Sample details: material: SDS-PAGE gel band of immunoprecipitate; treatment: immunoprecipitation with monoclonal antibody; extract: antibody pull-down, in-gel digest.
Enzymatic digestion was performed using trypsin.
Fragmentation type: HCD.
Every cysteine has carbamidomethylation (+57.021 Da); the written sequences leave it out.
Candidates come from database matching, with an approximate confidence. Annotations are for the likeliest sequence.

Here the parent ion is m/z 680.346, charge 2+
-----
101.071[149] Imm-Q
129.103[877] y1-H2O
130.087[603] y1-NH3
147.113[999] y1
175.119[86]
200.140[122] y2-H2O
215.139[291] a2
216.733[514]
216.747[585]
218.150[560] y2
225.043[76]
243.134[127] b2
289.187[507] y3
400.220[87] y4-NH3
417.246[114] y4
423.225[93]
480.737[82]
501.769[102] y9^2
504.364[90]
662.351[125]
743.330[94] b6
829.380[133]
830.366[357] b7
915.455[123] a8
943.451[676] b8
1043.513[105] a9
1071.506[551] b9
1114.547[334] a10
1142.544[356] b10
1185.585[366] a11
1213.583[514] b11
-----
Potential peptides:
1) LEDDRNSLQAAK (0.98)
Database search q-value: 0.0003 | From protein: Transport and Golgi organization protein 1 homolog (MIA3, Q5JRA6) | Residues: 1495-1506 | Protein's organism: Homo sapiens | Order not shown by the fragments: L1-E2, D4-N6